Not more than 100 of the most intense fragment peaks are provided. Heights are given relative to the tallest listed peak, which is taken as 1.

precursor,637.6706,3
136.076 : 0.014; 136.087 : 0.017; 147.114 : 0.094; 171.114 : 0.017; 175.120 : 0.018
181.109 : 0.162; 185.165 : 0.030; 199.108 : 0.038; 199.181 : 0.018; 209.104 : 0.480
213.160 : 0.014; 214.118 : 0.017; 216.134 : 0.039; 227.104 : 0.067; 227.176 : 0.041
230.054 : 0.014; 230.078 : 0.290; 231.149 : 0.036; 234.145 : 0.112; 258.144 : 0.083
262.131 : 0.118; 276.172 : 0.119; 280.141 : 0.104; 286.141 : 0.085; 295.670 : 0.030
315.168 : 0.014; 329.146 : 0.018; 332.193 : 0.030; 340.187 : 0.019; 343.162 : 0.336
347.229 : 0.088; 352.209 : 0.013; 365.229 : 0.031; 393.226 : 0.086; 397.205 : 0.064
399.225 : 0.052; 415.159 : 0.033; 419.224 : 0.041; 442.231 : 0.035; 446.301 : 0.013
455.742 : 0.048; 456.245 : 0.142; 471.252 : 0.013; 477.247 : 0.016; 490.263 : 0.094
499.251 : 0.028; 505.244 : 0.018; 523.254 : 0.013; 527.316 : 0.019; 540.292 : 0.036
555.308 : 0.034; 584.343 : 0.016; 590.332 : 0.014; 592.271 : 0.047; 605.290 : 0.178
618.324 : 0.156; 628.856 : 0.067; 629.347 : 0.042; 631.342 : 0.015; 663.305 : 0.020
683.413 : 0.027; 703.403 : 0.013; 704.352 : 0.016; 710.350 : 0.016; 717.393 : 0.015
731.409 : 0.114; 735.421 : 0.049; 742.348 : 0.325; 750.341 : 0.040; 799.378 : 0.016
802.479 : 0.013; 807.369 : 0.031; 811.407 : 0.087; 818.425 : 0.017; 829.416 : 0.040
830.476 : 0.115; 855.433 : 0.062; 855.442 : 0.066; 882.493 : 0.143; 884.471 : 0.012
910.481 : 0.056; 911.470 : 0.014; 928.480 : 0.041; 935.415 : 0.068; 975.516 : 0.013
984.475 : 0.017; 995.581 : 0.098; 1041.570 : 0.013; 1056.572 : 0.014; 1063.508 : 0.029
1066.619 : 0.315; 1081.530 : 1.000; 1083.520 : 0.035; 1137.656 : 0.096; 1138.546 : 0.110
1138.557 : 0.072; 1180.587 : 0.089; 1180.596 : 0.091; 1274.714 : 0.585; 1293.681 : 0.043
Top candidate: FKGD[Carbamidomethyl]IIVPELHDASGQK - 0.70; or other - 0.30
Measured neutral mass: 1909.990 Da
Ion assignments:
y1	147.114
y3	332.193
y4	419.224
y5	490.263
y6	605.290
y7	742.348
y8	855.433
y9	984.475
y10	1081.530
y11	1180.596
y12	1293.681
y15 2+	818.425
b2	276.172
b4	505.244
b5	618.324
b6	731.409
b7	830.476
b9	1056.572
y2-NH3	258.144
y3-NH3	315.168
y10-H2O	1063.508
a4	477.247
a5	590.332
a7	802.479
int(PEL)	340.187
int(GD[Carbamidomethyl]I)	343.162
int(D[Carbamidomethyl]II)	399.225
int(GD[Carbamidomethyl]II)	456.245
int(PELHD)	592.271
int(PELHDA)	663.305

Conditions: The sample under study is from Sordaria macrospora. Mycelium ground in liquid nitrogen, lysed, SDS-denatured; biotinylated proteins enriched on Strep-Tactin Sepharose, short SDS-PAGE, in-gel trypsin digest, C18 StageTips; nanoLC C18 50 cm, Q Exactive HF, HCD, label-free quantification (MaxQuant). Experimental condition: material: mycelium; medium: Sordaria Westergaard's medium with 50 nM biotin and 40 mg/L arginine; time: 4 days growth; treatment: biotin boost 10 µM, 30 min; extract: biotin affinity purification (Strep-Tactin). Proteolysis: trypsin. MS instrument: Q Exactive HF. The peak lists were processed by MaxQuant, which moves fragments of known charge to their 1+ m/z.